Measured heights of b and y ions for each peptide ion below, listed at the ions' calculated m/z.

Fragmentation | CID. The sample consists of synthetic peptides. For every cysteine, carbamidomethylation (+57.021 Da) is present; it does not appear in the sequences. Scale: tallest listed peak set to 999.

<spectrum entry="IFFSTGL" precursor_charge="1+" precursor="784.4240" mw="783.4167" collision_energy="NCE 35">
<mz>261.160 290.171 377.203 408.228 495.260 524.271 596.308 653.329 671.340</mz>
<intensity>170 79 193 352 397 931 772 999 238</intensity>
<ann>"b2" "y3" "y4" "b3" "b4" "y5" "b5" "b6" "y6"</ann>
</spectrum>

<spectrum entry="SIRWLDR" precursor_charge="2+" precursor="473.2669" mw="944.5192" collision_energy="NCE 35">
<mz>175.119 201.123 290.146 357.224 373.209 386.211 403.230 429.751 543.304 589.309 656.388 771.415</mz>
<intensity>410 40 40 90 30 10 50 20 20 230 90 999</intensity>
<ann>"y1" "b2" "y2" "b3" "y5++" "b6++" "y3" "y6++" "b4" "y4" "b5" "b6"</ann>
</spectrum>

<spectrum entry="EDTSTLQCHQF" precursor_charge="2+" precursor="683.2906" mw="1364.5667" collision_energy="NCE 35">
<mz>294.145 346.124 416.692 431.204 433.157 510.732 534.204 536.722 561.256 591.234 600.751 618.769 647.288 719.293 775.347 832.377 933.425 935.378 1020.457 1072.436 1121.504 1200.495</mz>
<intensity>40 50 20 160 20 110 60 60 320 869 280 100 240 999 90 370 220 50 190 90 80 20</intensity>
<ann>"y2" "b3" "y6++" "y3" "b4" "y8++" "b5" "b9++" "y9++" "y4" "b10++" "y10++" "b6" "y5" "b7" "y6" "y7" "b8" "y8" "b9" "y9" "b10"</ann>
</spectrum>

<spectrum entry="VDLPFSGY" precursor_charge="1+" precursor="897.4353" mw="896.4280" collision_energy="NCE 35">
<mz>326.135 425.239 473.203 570.256 572.308 659.340 683.340 716.361 798.367</mz>
<intensity>30 40 40 999 150 180 230 210 30</intensity>
<ann>"y3" "b4" "y4" "y5" "b5" "b6" "y6" "b7" "y7"</ann>
</spectrum>

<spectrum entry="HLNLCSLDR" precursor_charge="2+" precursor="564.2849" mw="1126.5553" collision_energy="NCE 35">
<mz>175.119 251.150 365.193 403.230 478.277 490.262 495.755 638.308 650.293 725.340 763.377 838.424 877.420 953.451 990.504</mz>
<intensity>40 340 40 10 60 50 20 30 120 10 170 20 999 130 230</intensity>
<ann>"y1" "b2" "b3" "y3" "b4" "y4" "y8++" "b5" "y5" "b6" "y6" "b7" "y7" "b8" "y8"</ann>
</spectrum>